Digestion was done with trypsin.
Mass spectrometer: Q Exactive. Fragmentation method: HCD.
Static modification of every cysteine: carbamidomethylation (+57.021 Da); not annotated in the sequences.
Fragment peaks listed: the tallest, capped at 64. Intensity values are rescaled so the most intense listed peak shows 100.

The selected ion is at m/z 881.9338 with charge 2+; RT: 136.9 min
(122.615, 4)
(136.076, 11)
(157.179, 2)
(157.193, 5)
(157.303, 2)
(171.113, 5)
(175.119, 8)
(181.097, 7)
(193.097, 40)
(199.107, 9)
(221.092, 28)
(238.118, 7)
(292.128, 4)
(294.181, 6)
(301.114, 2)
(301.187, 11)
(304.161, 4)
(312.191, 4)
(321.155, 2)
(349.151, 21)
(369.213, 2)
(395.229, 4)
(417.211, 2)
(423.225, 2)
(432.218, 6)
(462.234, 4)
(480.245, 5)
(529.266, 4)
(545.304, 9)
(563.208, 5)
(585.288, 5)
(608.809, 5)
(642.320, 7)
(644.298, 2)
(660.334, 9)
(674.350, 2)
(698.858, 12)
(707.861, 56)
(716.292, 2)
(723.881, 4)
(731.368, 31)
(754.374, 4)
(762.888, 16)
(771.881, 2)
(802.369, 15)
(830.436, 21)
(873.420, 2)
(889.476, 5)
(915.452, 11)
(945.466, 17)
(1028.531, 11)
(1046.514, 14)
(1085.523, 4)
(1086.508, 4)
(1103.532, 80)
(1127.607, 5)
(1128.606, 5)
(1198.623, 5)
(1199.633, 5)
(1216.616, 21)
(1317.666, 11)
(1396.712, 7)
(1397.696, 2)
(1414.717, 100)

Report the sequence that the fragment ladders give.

Precursor record: m/z 881.9338 | charge 2+ | neutral mass 1761.853 Da.

The y series is read from the C-terminus and starts from water plus a proton (19.018):
y1 175.119: +156.101 = R
y2 304.161: +129.042 = E
y3 432.218: +128.057 = Q
y4 545.304: +113.086 = L/I
y5 674.350: +129.046 = E
y6 731.368: +57.018 = G
y7 830.436: +99.068 = V
y8 945.466: +115.030 = D
y9 1046.514: +101.048 = T
y10 1103.532: +57.018 = G
y11 1216.616: +113.084 = L/I
y12 1317.666: +101.050 = T
y13 1414.717: +97.051 = P
Mass difference, last y ion to MH+: 348.14 = an open gap

The b series goes from the N-terminus, and its starting value is a proton (1.007):
b2 221.092: +220.085 = a gap, perhaps G + Y
b3 349.151: +128.059 = Q
b(n) 660.334: +311.183 = an open gap

Reading, N- to C-terminus: [220.085 Da]QPTLGTDVGELQER (unresolved stretches are given as masses). Leu and Ile weigh the same, so both are written L.

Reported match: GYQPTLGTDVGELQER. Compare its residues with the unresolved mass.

The gap of 220.085 is GY, calculated 220.085.
Calculated mass 1761.853 Da; observed 1761.853 Da.

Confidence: secure
Annotated peaks: 1414.72 y13+, 1103.53 y10+, 707.86 y13++, 193.10 a2+, 731.37 y6+, 221.09 b2+, 830.44 y7+, 349.15 b3+, 1216.62 y11+, 945.47 y8+, 762.89 y14-H2O++, 1046.51 y9+, 698.86 y13-H2O++, 136.08 immonium Y, 1317.67 y12+, 545.30 y4+, 660.33 b6+, 199.11 internal-PT, 175.12 y1+, 181.10 internal-PT-H2O, 642.32 b6-H2O+, 1396.71 y13-H2O+, 432.22 y3+, 294.18 internal-PTL-H2O, 585.29 internal-PTLGTD, 171.11 internal-LG, 608.81 y11++, 304.16 y2+, 312.19 internal-PTL, 1085.52 y10-H2O+, 292.13 internal-YQ, 1086.51 y10-NH3+, 1397.70 y13-NH3+, 674.35 y5+, 873.42 precursor-NH3++, 321.16 a3+, 369.21 internal-PTLG